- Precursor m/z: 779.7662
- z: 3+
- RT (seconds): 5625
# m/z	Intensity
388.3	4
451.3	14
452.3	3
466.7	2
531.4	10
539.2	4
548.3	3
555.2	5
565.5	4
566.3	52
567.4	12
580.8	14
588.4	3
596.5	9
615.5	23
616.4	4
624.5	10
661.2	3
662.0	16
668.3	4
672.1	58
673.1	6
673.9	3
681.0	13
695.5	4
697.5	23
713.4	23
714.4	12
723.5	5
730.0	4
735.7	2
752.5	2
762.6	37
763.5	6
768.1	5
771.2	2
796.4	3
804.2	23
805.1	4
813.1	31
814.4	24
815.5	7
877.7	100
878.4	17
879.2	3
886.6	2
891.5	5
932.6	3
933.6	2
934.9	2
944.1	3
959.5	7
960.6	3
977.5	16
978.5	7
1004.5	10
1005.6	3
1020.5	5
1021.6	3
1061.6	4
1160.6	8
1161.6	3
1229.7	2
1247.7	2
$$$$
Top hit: [TMTpro]-SIGQEIEVSLYTFDK[TMTpro]
Confidence in the match: 99%
Calculated monoisotopic mass: 2336.2761 Da
Explained intensity: 69%
Bonds covered: 9 of 14
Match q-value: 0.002
Protein match: Vesicle-fusing ATPase (NSF, P46459)
Location: 73-87
Protein's organism: Homo sapiens
Observed mass: 2336.277 Da
Cleavage: one end was not made by the enzyme
Order taken from the database: S1-I6
Identified fragments:
- 877.7: b13-H2O 2+
- 672.1: b10-H2O 2+
- 566.3: y2
- 762.6: b11 2+
- 813.1: b12 2+
- 615.5: b9-H2O 2+
- 804.2: b12-H2O 2+
- 713.4: y3
- 977.5: y5
- 451.3: y1
- 681.0: b10 2+
- 567.4: y2 isotope
- 714.4: y3 isotope
- 624.5: b9 2+
- 531.4: b7 2+
- 1160.6: b8
- 978.5: y5 isotope
- 959.5: y5-H2O
- 1061.6: b7
- 1161.6: b8 isotope
- 548.3: y2-H2O
- 944.1: b14 2+
- 932.6: b6
- 796.4: y4-H2O
- 452.3: y1 isotope
- 886.6: b13 2+
- 1247.7: b9
- 933.6: b6 isotope
- 1229.7: b9-H2O

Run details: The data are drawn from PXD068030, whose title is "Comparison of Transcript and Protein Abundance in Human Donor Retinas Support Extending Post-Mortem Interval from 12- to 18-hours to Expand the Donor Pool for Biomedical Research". Sample organism: Homo sapiens. Sample conditions: material: retina (macular punch inferior to fovea); mixed in multiplex: post-mortem interval 12 h and 18 h, 7 donors; fraction: high pH fraction 27% acetonitrile. Digestion of the proteins employed trypsin. Data were collected with CID fragmentation on Orbitrap Eclipse. Low-resolution MS/MS; allow 0.5 m/z on fragment masses.